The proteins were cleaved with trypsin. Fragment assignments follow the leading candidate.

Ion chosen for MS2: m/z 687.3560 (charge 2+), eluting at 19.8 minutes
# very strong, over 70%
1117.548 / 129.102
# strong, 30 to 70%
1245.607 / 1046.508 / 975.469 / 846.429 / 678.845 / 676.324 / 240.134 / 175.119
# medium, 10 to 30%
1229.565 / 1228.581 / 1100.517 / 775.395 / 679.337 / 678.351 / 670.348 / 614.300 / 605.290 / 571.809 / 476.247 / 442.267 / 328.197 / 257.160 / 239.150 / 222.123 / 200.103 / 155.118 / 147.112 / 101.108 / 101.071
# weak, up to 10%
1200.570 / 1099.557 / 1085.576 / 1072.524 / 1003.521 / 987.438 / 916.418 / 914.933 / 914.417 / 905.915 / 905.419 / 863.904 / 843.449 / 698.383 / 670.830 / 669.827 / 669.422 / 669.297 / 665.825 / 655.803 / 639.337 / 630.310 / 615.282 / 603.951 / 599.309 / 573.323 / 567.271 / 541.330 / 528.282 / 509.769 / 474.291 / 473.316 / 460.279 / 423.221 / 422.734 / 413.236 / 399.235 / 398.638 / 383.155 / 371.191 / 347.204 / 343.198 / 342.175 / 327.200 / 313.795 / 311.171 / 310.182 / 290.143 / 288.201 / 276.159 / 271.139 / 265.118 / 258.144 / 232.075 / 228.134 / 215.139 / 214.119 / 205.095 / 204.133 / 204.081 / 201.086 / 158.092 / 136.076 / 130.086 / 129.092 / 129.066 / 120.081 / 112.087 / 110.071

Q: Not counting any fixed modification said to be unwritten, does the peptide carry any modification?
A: No, there is none to report.

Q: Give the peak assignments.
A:
101.071  immonium Q
101.108  a1
112.087  immonium R-NH3
158.092  y1-NH3
175.119  y1
200.103  QA internal
201.086  AE internal
239.150  b2-H2O
240.134  b2-NH3
257.160  b2
271.139  QAA internal
310.182  b3-H2O
311.171  b3-NH3
328.197  b3
347.204  y3
371.191  AEAV internal
399.235  b4
476.247  y4
528.282  b5
599.309  b6
605.290  y5
614.300  y12-H2O²⁺
676.324  y6
678.351  parent-H2O²⁺
678.845  parent-NH3²⁺
698.383  b7
775.395  y7
846.429  y8
975.469  y9
1046.508  y10
1100.517  y11-NH3
1117.548  y11
1228.581  y12-NH3
1245.607  y12

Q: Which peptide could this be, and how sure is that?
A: KQAAEAVAEEATR
Probability correct: 0.99

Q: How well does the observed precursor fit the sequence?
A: Using the theoretical m/z of 687.3546, one obtains an error of +2.0 ppm.

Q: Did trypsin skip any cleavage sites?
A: 1 missed, following K1.

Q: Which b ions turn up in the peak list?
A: b2, b3, b4, b5, b6 and b7.

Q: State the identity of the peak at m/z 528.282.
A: mz=528.282; ion=b5; description=the first 5 residues (KQAAE), charge 1+